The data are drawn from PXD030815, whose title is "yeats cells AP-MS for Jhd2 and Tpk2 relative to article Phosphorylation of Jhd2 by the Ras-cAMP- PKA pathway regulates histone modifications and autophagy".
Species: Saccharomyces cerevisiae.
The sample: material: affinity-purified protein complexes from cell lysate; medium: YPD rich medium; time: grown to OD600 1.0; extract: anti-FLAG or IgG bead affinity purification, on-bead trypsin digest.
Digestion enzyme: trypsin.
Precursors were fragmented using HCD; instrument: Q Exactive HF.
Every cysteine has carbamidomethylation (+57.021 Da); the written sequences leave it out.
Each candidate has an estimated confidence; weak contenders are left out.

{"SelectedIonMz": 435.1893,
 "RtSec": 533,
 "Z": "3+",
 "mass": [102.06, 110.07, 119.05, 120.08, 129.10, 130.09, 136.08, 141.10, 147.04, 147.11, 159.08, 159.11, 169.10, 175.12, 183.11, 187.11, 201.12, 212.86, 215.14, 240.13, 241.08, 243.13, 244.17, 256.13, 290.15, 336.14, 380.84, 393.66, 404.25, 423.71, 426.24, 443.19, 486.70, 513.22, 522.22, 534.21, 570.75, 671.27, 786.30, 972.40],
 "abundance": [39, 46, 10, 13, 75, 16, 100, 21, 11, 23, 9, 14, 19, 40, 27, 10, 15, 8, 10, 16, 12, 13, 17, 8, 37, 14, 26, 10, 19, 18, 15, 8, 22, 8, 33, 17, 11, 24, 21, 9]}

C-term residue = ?
It is arginine (R).

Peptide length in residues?
11 amino acid residues.

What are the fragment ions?
y(1) +R = 175.12; y(2) +D = 290.15; y(4) +ED = 534.21; y(5) +H = 671.27; y(5) 2+ = 336.14; y(6) +D = 786.30; y(6) 2+ = 393.66; y(7) 2+ +V = 443.19; y(8) +S = 972.40; y(8) 2+ = 486.70; y(9) 2+ +A = 522.22; y(10) 2+ +P = 570.75; y(10) 3+ = 380.84; y(9)-H2O 2+ = 513.22; int PA-CO = 141.10; int AS = 159.08; int SV-CO = 159.11; int PA = 169.10; int SV = 187.11; int PAS = 256.13; E immonium = 102.06; H immonium = 110.07; Y immonium = 136.08

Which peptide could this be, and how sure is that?
- YPASVDHEDDR [0.99]